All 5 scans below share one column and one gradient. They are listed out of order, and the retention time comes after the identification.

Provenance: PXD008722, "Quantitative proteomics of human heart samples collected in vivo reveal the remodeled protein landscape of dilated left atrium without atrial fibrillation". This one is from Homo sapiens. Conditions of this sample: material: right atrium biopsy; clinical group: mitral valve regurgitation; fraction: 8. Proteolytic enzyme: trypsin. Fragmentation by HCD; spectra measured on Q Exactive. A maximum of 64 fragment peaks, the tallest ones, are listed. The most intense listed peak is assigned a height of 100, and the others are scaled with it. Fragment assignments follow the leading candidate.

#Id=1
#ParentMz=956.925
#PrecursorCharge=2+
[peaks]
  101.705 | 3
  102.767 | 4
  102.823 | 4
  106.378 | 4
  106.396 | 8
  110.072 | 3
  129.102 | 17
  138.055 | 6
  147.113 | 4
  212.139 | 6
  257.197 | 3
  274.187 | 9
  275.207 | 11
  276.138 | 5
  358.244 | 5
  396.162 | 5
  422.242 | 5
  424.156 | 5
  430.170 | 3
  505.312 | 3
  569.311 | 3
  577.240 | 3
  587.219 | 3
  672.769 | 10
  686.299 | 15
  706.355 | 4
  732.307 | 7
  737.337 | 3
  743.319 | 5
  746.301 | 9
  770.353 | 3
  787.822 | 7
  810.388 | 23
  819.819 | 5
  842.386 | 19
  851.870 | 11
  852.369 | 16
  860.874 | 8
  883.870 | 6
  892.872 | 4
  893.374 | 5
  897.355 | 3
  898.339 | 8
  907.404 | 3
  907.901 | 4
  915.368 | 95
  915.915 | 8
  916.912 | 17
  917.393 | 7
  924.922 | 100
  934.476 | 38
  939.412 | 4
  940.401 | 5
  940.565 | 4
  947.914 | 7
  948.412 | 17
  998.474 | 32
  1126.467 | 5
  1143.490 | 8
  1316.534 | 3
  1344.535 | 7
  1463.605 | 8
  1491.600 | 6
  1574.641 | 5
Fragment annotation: y1+ +K 147.11 | y2+ +K 275.21 | y3+ +M(ox) 422.24 | y4+ +F 569.31 | y7+ +PNW(diox) 998.47 | y13++ 842.39 | b4+ 424.16 | b5+ +Y 587.22 | b6+ +R 743.32 | b8+ +GD 915.37 | b10+ +PN 1126.47 | b11+ +W(diox) 1344.54 | b11++ 672.77 | b12+ +F 1491.60 | b12++ 746.30 | b13++ +M(ox) 819.82 | b14++ +K 883.87 | y1-H2O+ 129.10 | y2-H2O+ 257.20 | y3-CH4SO+ 358.24 | y4-CH4SO+ 505.31 | y5-NH3+ 770.35 | y7-CH4SO+ 934.48 | y13-CH4SO++ 810.39 | b8-H2O+ 897.36 | b8-NH3+ 898.34 | b13-CH4SO+ 1574.64 | a4+ 396.16 | a11+ 1316.53 | a12+ 1463.61 | precursor-CH4SO++ 924.92 | precursor-H2O++ 947.91 | precursor-NH3++ 948.41 | int(PNW(diox)) 430.17 | int(PNW(diox)F) 577.24 | int(PNW(diox)FM(ox)K) 852.37 | imm H 110.07
Peptide matches:
* NDGHYRGDPNW(diox)FM(ox)KK 0.90
Eluted at 16.3 min

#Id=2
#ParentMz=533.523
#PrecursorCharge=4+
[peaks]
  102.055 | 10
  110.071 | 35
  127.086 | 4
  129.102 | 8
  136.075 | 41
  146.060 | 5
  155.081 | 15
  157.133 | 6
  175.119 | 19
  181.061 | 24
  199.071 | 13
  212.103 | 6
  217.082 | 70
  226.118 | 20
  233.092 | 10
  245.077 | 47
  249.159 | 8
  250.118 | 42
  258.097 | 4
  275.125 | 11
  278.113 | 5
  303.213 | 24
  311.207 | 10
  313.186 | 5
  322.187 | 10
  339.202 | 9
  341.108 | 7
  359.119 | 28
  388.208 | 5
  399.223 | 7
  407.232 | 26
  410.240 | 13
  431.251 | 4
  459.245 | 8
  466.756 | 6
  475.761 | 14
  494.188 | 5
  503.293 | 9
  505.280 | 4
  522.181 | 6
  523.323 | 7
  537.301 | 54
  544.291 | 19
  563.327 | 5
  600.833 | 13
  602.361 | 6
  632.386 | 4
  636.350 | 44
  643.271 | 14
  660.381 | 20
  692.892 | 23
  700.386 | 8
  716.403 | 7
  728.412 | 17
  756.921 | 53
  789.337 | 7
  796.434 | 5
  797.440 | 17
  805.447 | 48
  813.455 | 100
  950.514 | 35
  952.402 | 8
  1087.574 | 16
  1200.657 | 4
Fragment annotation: y1+ +R 175.12 | y2+ +K 303.21 | y4+ +AE 503.29 | y5+ +V 602.36 | y6+ +N 716.40 | y7+ +P 813.46 | y7++ 407.23 | y8+ +H 950.51 | y8++ 475.76 | y9+ +H 1087.57 | y9++ 544.29 | y10+ +I 1200.66 | y10++ 600.83 | y11++ +A 636.35 | y12++ +I 692.89 | y13++ +A 728.41 | y14++ +G 756.92 | y15++ +P 805.45 | y15+++ 537.30 | b2+ +DQ(deam) 245.08 | b3+ +N 359.12 | b4+ +Y 522.18 | y7-NH3+ 796.43 | y8-H2O++ 466.76 | b3-H2O+ 341.11 | a2+ 217.08 | a4+ 494.19 | int(PG-CO) 127.09 | int(PG) 155.08 | int(PN) 212.10 | int(PGA) 226.12 | int(NY-CO) 250.12 | int(HH) 275.13 | int(NY) 278.11 | int(GAIA) 313.19 | int(AIH) 322.19 | int(PGAI) 339.20 | int(IHH) 388.21 | int(PGAIA) 410.24 | int(AIHH) 459.25 | int(PGAIAI) 523.32 | imm E 102.06 | imm H 110.07 | imm Y 136.08
Peptide matches:
* DQ(deam)NYPGAIAIHHPNVAEKR 0.95
Eluted at 24.1 min

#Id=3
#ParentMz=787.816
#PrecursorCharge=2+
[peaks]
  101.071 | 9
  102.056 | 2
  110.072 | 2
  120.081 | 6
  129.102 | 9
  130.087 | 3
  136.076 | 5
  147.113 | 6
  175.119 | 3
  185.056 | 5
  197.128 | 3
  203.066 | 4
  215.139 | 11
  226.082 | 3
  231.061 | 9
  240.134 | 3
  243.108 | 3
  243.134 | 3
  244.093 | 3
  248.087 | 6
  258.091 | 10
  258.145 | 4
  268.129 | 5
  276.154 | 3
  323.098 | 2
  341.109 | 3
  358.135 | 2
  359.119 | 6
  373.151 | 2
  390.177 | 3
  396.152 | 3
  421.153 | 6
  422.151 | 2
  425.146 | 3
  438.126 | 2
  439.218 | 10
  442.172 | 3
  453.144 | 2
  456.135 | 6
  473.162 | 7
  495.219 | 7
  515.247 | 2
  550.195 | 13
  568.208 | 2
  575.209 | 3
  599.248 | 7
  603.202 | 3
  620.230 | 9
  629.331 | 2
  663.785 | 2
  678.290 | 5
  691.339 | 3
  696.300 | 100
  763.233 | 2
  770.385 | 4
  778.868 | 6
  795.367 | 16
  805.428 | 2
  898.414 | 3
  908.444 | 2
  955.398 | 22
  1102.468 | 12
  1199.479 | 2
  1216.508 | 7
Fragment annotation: y1+ +K 147.11 | y2+ +E 276.15 | y3+ +Y 439.22 | y4+ +C(cam) 599.25 | y5+ +P 696.30 | y6+ +V 795.37 | y7+ +C(cam) 955.40 | y8+ +F 1102.47 | y9+ +N 1216.51 | b2+ +DN(deam) 231.06 | b3+ +Q 359.12 | b4+ +N 473.16 | b5+ +F 620.23 | y1-H2O+ 129.10 | y1-NH3+ 130.09 | y2-H2O+ 258.15 | y5-H2O+ 678.29 | y9-NH3+ 1199.48 | y10-H2O++ 663.79 | b3-H2O+ 341.11 | b4-NH3+ 456.14 | b5-NH3+ 603.20 | b6-NH3+ 763.23 | a2+ 203.07 | int(VP) 197.13 | int(QN) 243.11 | int(N(deam)Q) 244.09 | int(PC(cam)) 258.09 | int(N(deam)QN) 358.14 | int(QNF) 390.18 | int(PC(cam)Y) 421.15 | int(NFC(cam)) 422.15 | int(C(cam)YE) 453.14 | int(PC(cam)YE) 550.20 | imm Q 101.07 | imm E 102.06 | imm F 120.08 | imm Y 136.08
Peptide matches:
* DN(deam)QNFC(cam)VPC(cam)YEK 0.98
Eluted at 34.4 min

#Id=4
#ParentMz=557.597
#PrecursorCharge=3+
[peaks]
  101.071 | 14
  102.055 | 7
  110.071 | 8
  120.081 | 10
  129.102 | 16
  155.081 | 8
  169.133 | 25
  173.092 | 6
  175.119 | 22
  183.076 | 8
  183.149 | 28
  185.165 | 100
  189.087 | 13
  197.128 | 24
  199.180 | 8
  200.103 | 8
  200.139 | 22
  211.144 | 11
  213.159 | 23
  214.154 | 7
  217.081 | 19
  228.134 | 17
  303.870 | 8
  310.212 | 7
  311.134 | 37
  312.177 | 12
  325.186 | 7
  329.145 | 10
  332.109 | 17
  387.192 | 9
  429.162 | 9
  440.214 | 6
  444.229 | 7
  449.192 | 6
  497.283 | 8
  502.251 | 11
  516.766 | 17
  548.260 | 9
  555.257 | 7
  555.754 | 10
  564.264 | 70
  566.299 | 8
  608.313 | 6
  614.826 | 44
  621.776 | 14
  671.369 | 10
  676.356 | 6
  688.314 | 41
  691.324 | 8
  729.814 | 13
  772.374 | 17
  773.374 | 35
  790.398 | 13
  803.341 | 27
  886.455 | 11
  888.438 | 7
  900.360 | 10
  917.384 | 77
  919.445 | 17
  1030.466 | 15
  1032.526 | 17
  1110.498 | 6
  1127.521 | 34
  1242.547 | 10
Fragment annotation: y1+ +R 175.12 | y2+ +H 312.18 | y3+ +W(kyn) 502.25 | y5+ +GE 688.31 | y6+ +D 803.34 | y7+ +N 917.38 | y8+ +I 1030.47 | y9+ +P 1127.52 | y9++ 564.26 | y10+ +D 1242.55 | y10++ 621.78 | y12++ +SE 729.81 | b2+ +LV 213.16 | y7-NH3+ 900.36 | y9-NH3+ 1110.50 | y9-H2O++ 555.26 | y9-NH3++ 555.75 | a2+ 185.17 | int(PI-CO) 183.15 | int(SE-CO) 189.09 | int(IN-CO) 200.14 | int(PI) 211.14 | int(SE) 217.08 | int(IN) 228.13 | int(PIN) 325.19 | int(SED) 332.11 | int(SEDP) 429.16 | int(DPIN) 440.21 | imm E 102.06 | imm H 110.07
Peptide matches:
* LVSEDPINDGEW(kyn)HR 0.90
Eluted at 28.5 min

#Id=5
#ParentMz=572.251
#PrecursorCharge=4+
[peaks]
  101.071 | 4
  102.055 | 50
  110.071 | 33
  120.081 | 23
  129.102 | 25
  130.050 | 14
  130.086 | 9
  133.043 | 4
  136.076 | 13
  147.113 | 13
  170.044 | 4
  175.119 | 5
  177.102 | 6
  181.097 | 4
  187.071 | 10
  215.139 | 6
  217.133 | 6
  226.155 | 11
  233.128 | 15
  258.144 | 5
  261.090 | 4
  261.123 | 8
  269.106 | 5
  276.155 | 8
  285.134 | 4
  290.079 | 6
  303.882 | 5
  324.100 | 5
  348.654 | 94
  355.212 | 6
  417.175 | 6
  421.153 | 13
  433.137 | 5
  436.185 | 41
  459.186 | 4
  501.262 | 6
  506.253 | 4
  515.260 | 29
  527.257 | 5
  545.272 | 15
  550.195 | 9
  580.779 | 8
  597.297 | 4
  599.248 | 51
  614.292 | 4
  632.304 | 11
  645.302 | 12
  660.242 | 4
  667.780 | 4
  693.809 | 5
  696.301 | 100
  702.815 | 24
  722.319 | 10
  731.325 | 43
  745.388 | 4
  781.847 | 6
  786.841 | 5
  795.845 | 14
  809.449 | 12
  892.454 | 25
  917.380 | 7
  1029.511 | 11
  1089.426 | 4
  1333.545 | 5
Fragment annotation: y1+ +K 147.11 | y2+ +E 276.16 | y3+ +C(cam) 436.19 | y4+ +Y 599.25 | y5+ +P 696.30 | y5++ 348.65 | b2+ +KP 226.16 | b5+ +FGN(deam) 545.27 | b6+ +S 632.30 | b7+ +L 745.39 | b8+ +F 892.45 | b9+ +H 1029.51 | b9++ 515.26 | b10++ +M 580.78 | b11++ +E 645.30 | b12++ +D 702.82 | b13++ +G 731.33 | b14++ +E 795.85 | y1-H2O+ 129.10 | y1-NH3+ 130.09 | y2-H2O+ 258.14 | b3-H2O+ 355.21 | b5-H2O+ 527.26 | b6-H2O+ 614.29 | b9-H2O++ 506.25 | b12-H2O++ 693.81 | b13-H2O++ 722.32 | b14-H2O++ 786.84 | int(GE) 187.07 | int(PY-CO) 233.13 | int(ME) 261.09 | int(PY) 261.12 | int(HM) 269.11 | int(FH) 285.13 | int(C(cam)E) 290.08 | int(YC(cam)) 324.10 | int(PFGN(deam)) 417.18 | int(PYC(cam)) 421.15 | int(MEDG) 433.14 | int(EPYC(cam)) 550.20 | imm E 102.06 | imm H 110.07 | imm F 120.08 | imm C(cam) 133.04 | imm Y 136.08
Peptide matches:
* KPFGN(deam)SLFHMEDGEPYC(cam)EK 0.98
Eluted at 42.8 min